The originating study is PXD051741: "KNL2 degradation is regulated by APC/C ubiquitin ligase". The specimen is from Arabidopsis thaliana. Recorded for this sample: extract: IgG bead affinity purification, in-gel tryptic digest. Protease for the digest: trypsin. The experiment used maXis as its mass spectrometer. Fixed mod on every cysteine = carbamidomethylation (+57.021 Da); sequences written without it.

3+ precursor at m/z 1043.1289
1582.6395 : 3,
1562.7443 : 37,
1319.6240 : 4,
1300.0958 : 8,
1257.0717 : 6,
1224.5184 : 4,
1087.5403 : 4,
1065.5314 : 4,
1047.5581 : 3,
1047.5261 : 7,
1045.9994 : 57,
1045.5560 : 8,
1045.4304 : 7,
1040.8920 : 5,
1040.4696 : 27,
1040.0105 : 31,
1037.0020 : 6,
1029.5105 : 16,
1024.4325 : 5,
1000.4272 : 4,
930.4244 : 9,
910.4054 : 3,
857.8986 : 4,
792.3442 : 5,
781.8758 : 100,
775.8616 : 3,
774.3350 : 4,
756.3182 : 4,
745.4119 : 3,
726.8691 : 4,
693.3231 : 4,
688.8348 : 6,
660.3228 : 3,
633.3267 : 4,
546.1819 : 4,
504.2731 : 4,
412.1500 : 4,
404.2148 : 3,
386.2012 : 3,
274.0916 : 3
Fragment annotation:
| m/z | ion |
|---|---|
| 404.2148 | y3 +EQK |
| 745.4119 | y6 +LDI |
| 1319.6240 | y12 |
| 660.3228 | y12²⁺ |
| 688.8348 | y13²⁺ +G |
| 775.8616 | y15²⁺ +SS |
| 1300.0958 | y26²⁺ |
| 774.3350 | b9 |
| 930.4244 | b10 +R |
| 386.2012 | y3-H2O |
| 412.1500 | b5-H2O |
| 756.3182 | b9-H2O |
Best candidate: [Gln->pyro-Glu]-QGSSSVSGTRPSDSSSSSSGPTDSSSLDIEQK [fairly confident, 90%]
Modifications: cyclisation to pyroglutamate on the N-terminus
Theoretical neutral mass: 3126.3709 Da
Intensity explained: 13%
Bonds covered: 8 of 31
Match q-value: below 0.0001
Order not fixed by the main ion series: Q1-V6, S7-T9, P11-S17, P21-S26, L27-I29, E30-K32